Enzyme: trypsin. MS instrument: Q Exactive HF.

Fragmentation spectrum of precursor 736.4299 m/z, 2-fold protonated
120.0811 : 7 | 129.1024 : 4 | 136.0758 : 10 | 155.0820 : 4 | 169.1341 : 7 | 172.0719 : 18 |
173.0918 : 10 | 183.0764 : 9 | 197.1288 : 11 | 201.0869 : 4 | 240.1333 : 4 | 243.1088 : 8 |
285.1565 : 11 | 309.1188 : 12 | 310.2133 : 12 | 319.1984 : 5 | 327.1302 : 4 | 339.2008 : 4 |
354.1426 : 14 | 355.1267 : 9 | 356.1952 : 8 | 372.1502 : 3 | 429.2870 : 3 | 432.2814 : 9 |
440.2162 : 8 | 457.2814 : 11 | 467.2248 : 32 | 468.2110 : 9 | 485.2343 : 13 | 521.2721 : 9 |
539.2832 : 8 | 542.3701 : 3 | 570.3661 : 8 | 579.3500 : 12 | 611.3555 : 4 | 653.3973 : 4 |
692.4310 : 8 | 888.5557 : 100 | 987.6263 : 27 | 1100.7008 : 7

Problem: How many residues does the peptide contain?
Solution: 14 residues.

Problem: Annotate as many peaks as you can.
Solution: 319.1984 (y3); 432.2814 (y4); 579.3500 (y5); 692.4310 (y6); 888.5557 (y8); 987.6263 (y9); 1100.7008 (y10); 201.0869 (b2); 372.1502 (b4); 485.2343 (b5); 129.1024 (y1-H2O); 183.0764 (b2-H2O); 354.1426 (b4-H2O); 355.1267 (b4-NH3); 467.2248 (b5-H2O); 468.2110 (b5-NH3); 173.0918 (a2); 169.1341 (internal VP-CO); 172.0719 (internal GN); 197.1288 (internal VP); 243.1088 (internal AGN); 285.1565 (internal GNL); 310.2133 (internal LVP); 356.1952 (internal AGNL); 457.2814 (internal PVLF); 570.3661 (internal PVLFL); 120.0811 (imm(F))

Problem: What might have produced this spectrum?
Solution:
* EAGNLVPVLFLTAK: 99%

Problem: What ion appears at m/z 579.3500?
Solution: The ion observed at m/z 579.3500 is y5. It represents the last 5 residues (FLTAK), charge 1+.

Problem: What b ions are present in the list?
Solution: b2, b4 and b5.

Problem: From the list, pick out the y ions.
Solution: y3, y4, y5, y6, y8, y9 and y10.

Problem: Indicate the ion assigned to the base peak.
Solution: The ion y8 accounts for m/z 888.5557: the last 8 residues (PVLFLTAK), charge 1+.